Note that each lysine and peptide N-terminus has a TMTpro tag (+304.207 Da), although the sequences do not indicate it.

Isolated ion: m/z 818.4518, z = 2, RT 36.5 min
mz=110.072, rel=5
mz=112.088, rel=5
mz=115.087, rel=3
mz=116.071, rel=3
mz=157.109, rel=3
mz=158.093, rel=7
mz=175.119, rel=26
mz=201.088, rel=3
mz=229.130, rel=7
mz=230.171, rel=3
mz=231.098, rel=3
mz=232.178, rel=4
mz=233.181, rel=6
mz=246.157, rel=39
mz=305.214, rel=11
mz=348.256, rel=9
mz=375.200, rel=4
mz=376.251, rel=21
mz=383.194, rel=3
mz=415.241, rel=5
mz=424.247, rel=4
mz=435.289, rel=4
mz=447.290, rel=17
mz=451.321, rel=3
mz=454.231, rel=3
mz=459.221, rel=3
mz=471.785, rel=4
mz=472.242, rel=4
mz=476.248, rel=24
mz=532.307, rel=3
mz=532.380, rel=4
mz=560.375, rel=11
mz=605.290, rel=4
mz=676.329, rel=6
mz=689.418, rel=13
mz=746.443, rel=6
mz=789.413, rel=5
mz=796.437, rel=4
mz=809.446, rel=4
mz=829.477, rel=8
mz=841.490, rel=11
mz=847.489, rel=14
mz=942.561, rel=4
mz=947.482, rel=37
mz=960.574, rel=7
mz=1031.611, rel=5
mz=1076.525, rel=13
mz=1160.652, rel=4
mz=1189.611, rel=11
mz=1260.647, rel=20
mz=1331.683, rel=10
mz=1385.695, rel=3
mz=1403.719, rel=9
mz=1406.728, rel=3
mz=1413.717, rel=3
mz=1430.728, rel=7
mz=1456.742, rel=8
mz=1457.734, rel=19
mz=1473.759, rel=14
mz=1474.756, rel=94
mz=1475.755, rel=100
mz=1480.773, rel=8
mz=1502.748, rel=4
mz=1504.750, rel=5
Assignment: AALEGTLAETEAR (very strong, 99%)
Mods: only the fixed ones | Matched intensity: 50% | Backbone bonds with an ion: 12 of 12 | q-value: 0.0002 | Protein match: Keratin, type I cytoskeletal 19 (Krt19, P19001) | Organism: Mus musculus | Residues whose order the peaks leave open: none
Assignments:
| m/z | ion |
|---|---|
| 175.119 | y1+ |
| 246.157 | y2+ |
| 375.200 | y3+ |
| 476.248 | y4+ |
| 605.290 | y5+ |
| 676.329 | y6+ |
| 789.413 | y7+ |
| 947.482 | y9+ |
| 1076.525 | y10+ |
| 1189.611 | y11+ |
| 1260.647 | y12+ |
| 376.251 | b1+ |
| 447.290 | b2+ |
| 560.375 | b3+ |
| 689.418 | b4+ |
| 746.443 | b5+ |
| 847.489 | b6+ |
| 960.574 | b7+ |
| 1031.611 | b8+ |
| 1160.652 | b9+ |
| 157.109 | y1-H2O+ |
| 158.093 | y1-NH3+ |
| 229.130 | y2-NH3+ |
| 459.221 | y4-NH3+ |
| 829.477 | b6-H2O+ |
| 942.561 | b7-H2O+ |
| 348.256 | a1+ |
| 532.380 | a3+ |
| 809.446 | precursor-H2O++ |
| 201.088 | AE internal |
| 231.098 | ET internal |
| 112.088 | Imm-R-NH3 |
| 305.214 | cleaved tag |

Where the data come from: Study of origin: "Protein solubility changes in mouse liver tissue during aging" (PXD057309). Sampled organism(s): Mus musculus. The study examines how protein solubility changes in mouse liver with age, profiling soluble and insoluble (insolubilome) protein fractions. Liver tissue fractions from mice of different ages were TMT 18-plex labelled, pooled and fractionated, so each run holds all conditions. The sample: run type: fraction series; material: liver; fraction: 22. The protease used was trypsin. Spectra were recorded on Orbitrap Exploris 480 using HCD fragmentation.